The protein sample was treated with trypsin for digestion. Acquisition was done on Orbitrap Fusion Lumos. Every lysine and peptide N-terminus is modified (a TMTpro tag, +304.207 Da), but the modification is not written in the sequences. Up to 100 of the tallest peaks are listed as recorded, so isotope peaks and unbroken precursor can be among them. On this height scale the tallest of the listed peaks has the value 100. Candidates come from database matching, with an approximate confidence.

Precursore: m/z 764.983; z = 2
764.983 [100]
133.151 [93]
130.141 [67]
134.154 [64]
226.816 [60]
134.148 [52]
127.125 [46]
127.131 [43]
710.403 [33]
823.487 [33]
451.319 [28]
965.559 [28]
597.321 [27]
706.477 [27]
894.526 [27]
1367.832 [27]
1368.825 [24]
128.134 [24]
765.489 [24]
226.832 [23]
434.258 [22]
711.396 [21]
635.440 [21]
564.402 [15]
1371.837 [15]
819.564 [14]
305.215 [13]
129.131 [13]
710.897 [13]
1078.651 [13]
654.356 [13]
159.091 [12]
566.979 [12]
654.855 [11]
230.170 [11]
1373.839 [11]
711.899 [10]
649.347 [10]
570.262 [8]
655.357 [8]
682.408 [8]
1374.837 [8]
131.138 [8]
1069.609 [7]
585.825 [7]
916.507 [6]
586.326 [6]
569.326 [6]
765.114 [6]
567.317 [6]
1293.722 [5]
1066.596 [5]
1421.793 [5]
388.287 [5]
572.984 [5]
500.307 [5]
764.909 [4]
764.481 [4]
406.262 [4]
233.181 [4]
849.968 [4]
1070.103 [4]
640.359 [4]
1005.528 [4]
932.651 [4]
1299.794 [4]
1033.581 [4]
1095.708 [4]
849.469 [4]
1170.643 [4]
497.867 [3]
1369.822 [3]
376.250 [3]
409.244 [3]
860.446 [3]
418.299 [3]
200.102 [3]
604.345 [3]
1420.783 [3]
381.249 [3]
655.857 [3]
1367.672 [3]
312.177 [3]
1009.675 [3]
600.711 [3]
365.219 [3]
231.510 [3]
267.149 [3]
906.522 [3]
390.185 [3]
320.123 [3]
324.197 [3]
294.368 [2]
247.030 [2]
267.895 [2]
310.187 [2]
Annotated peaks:
764.983,precursor^2
133.151,reporter
130.141,reporter
134.154,reporter
134.148,reporter
127.125,reporter
127.131,reporter
710.403,b3
823.487,b4
451.319,y1
965.559,b6
597.321,b2
706.477,y4
894.526,b5
128.134,reporter
765.489,precursor^2 M+1
434.258,b1
635.440,y3
564.402,y2
819.564,y5
305.215,whole tag
129.131,reporter
1078.651,b7
682.408,a3
131.138,reporter
569.326,a2
406.262,a1
932.651,y6
1095.708,y7
Peptide call: EYLIAALK
Reliability: 0.99
Formula: C60[13C]14H123N11[15N]4O18
Theoretical neutral mass: 1527.9522 Da
Intensity explained: 64%
Bonds covered: 7 of 7
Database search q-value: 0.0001
Precursor neutral mass: 1527.951 Da